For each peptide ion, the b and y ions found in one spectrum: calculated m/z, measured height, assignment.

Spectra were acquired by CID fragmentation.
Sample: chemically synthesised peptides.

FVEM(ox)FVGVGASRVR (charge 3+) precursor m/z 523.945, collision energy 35
[247.144, 10] b2
[323.193, 4] y6²⁺
[372.727, 1] y7²⁺
[376.187, 2] b3
[401.238, 12] y8²⁺
[450.772, 8] y9²⁺
[597.824, 21] y11²⁺
[645.379, 2] y6
[662.346, 100] y12²⁺
[670.291, 3] b5
[698.358, 1] b13²⁺
[711.880, 13] y13²⁺
[925.449, 4] b8

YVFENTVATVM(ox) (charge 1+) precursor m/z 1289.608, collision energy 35
[536.275, 12] y5
[539.250, 6] b4
[637.323, 6] y6
[653.293, 12] b5
[751.365, 6] y7
[754.341, 16] b6
[853.409, 53] b7
[880.408, 9] y8
[924.446, 38] b8
[1025.494, 56] b9
[1027.476, 19] y9
[1124.562, 100] b10

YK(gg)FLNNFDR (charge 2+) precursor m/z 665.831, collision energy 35
[290.146, 3] y2
[390.706, 2] b5²⁺
[406.208, 22] b2
[437.214, 6] y3
[551.257, 14] y4
[553.277, 18] b3
[584.299, 14] y8²⁺
[778.384, 29] y6
[780.404, 4] b5
[894.447, 2] b6
[925.453, 100] y7
[1041.515, 2] b7
[1156.542, 5] b8

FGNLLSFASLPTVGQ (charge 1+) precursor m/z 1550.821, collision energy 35
[501.267, 15] y5
[545.308, 2] b5
[614.351, 52] y6
[632.340, 5] b6
[701.383, 7] y7
[772.420, 13] y8
[779.409, 8] b7
[850.446, 13] b8
[919.488, 44] y9
[937.478, 16] b9
[1006.520, 11] y10
[1050.562, 86] b10
[1119.604, 5] y11
[1147.615, 8] b11
[1232.688, 2] y12
[1248.662, 7] b12
[1346.731, 6] y13
[1347.731, 75] b13
[1403.753, 8] y14
[1404.752, 100] b14

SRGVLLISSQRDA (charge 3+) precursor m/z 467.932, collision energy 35
[205.082, 2] y2
[288.640, 14] y5²⁺
[313.703, 38] b6²⁺
[332.156, 79] y6²⁺
[361.183, 31] y3
[370.245, 100] b7²⁺
[388.698, 31] y7²⁺
[400.230, 24] b4
[413.761, 74] b8²⁺
[445.241, 7] y8²⁺
[457.277, 24] b9²⁺
[489.242, 38] y4
[513.314, 12] b5
[521.306, 21] b10²⁺
[576.274, 45] y5
[599.357, 21] b11²⁺
[626.398, 88] b6
[656.870, 19] b12²⁺
[657.878, 36] y12²⁺
[663.306, 100] y6
[739.482, 43] b7
[776.390, 10] y7
[826.515, 7] b8

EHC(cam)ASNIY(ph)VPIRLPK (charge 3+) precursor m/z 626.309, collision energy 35
[244.166, 18] y2
[249.592, 5] b4²⁺
[257.179, 3] y4²⁺
[267.109, 6] b2
[350.129, 7] b6²⁺
[357.250, 14] y3
[362.247, 64] y6²⁺
[406.671, 8] b7²⁺
[411.782, 45] y7²⁺
[427.139, 5] b3
[498.177, 22] b4
[513.351, 26] y4
[528.186, 15] b8²⁺
[533.296, 29] y8²⁺
[577.720, 27] b9²⁺
[585.209, 13] b5
[589.839, 44] y9²⁺
[626.435, 1] y5
[646.860, 13] y10²⁺
[682.789, 4] b11²⁺
[690.376, 41] y11²⁺
[699.252, 4] b6
[723.488, 77] y6
[725.895, 48] y12²⁺
[760.839, 5] b12²⁺
[805.910, 100] y13²⁺
[812.336, 7] b7
[817.381, 11] b13²⁺
[822.556, 14] y7
[865.908, 18] b14²⁺
[874.439, 6] y14²⁺
[1055.365, 4] b8
[1065.586, 16] y8
[1154.434, 7] b9
[1379.745, 1] y11

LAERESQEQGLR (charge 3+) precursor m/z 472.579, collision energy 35
[175.119, 6] y1
[185.128, 18] b2
[237.145, 3] y4²⁺
[288.203, 3] y2
[300.161, 2] b5²⁺
[301.666, 4] y5²⁺
[314.171, 1] b3
[343.677, 5] b6²⁺
[345.224, 43] y3
[365.696, 3] y6²⁺
[407.706, 16] b7²⁺
[409.212, 4] y7²⁺
[536.257, 17] b9²⁺
[551.784, 7] y9²⁺
[564.768, 3] b10²⁺
[599.315, 9] b5
[602.326, 30] y5
[616.305, 100] y10²⁺
[621.310, 2] b11²⁺
[651.823, 77] y11²⁺
[686.347, 7] b6
[730.384, 3] y6
[814.405, 10] b7
[943.448, 4] b8